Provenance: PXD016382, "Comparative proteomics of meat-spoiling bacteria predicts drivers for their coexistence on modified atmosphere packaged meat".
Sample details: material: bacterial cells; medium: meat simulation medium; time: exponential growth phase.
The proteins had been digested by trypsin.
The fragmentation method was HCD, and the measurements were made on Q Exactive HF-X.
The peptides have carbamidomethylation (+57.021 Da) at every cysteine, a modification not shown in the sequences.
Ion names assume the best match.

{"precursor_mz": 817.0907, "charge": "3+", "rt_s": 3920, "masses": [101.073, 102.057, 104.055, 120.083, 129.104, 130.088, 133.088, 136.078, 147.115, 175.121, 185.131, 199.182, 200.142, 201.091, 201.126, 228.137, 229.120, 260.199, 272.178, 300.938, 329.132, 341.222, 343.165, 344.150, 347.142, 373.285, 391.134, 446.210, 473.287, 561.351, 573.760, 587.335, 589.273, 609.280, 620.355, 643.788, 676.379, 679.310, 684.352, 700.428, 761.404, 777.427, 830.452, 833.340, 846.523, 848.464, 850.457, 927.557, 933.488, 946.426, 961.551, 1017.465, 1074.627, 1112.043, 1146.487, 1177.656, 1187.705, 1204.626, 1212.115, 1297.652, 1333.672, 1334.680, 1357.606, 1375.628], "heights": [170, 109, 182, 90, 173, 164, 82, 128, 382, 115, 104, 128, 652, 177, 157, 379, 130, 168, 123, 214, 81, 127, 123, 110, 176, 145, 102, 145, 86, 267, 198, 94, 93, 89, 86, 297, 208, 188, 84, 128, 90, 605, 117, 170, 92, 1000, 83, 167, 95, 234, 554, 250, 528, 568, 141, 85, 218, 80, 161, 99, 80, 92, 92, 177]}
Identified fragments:
mz,ion
147.115,y1 +K
260.199,y2 +I
373.285,y3 +L
561.351,y5 +GM
676.379,y6 +D
777.427,y7 +T
848.464,y8 +A
961.551,y9 +L
1074.627,y10 +L
833.340,b7
946.426,b8 +I
1017.465,b9 +A
573.760,b10²⁺ +E
609.280,b11²⁺ +A
1375.628,b13 +SA
129.104,y1-H2O
130.088,y1-NH3
830.452,y8-H2O
643.788,b12-H2O²⁺
1357.606,b13-H2O
679.310,b13-H2O²⁺
185.131,int(IA)
201.091,int(AE)
201.126,int(ID-CO)
229.120,int(ID)
344.150,int(IDD)
102.057,E immonium
104.055,M immonium
Proposed peptide: DKIDDMDIAEASALLATDGMLIK
Confidence: 98%
Molecular formula: C104H177N25O38S2
Monoisotopic mass: 2448.2128 Da
Mass error: +15.3 ppm
Matched intensity: 56%
Bonds covered: 14 of 22
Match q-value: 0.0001
Organism: Carnobacterium maltaromaticum
Measured neutral mass: 2448.250 Da
Likely co-fragmented peptide: MSQVLFNLINNAIR (2+, m/z 816.96): y1 175.121, b3 347.142, b4 446.210, y4 473.287, y5 587.335, y10 1187.705